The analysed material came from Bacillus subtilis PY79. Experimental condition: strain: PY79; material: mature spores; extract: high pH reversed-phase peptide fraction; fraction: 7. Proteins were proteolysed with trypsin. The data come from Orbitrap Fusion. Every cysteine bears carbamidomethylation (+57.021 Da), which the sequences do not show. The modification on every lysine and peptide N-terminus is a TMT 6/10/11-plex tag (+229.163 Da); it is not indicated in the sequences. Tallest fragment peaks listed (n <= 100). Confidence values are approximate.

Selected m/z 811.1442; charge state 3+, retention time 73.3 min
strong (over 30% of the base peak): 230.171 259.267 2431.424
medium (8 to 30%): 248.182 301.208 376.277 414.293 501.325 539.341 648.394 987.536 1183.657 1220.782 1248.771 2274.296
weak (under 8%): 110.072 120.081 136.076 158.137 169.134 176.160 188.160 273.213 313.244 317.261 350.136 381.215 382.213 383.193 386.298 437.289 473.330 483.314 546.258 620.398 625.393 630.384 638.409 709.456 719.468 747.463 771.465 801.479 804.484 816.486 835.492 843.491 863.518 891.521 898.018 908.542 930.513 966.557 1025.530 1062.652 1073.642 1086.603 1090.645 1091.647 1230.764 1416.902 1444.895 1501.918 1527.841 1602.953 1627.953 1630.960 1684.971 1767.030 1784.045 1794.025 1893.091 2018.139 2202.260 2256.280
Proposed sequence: AISFVGSKPVGEYVYK, probability 99%
Modifications: only the fixed ones; Calculated mass: 2430.4131 Da; Precursor error: -1.0 ppm; Share of listed intensity explained: 58%; Taxon: Bacillus subtilis; Order not shown by the fragments: none
Peak assignments:
- tag ion, 230.171
- parent+, 2431.424
- y8+, 1183.657
- b1+, 301.208
- b8+, 1248.771
- y2+, 539.341
- y1+, 376.277
- b4+, 648.394
- b2+, 414.293
- a8+, 1220.782
- b3+, 501.325
- y6+, 987.536
- b12+, 1630.960
- b5+, 747.463
- a1+, 273.213
- y4+, 801.479
- y3+, 638.409
- b13+, 1794.025
- y14+, 2018.139
- b14+, 1893.091
- y3-H2O+, 620.398
- y11+, 1684.971
- b6+, 804.484
- a2+, 386.298
- b7+, 891.521
- b10+, 1444.895
- a10+, 1416.902
- b4-H2O+, 630.384
- y12+, 1784.045
- y7+, 1086.603
- PVGE internal, 383.193
- Y immonium, 136.076
- y5+, 930.513
- b3-H2O+, 483.314
- PVGEY internal, 546.258
- a3+, 473.330
- b11+, 1501.918
- b8-H2O+, 1230.764
- a7+, 863.518
- a5+, 719.468
- F immonium, 120.081
- y10+, 1627.953
- GEY internal, 350.136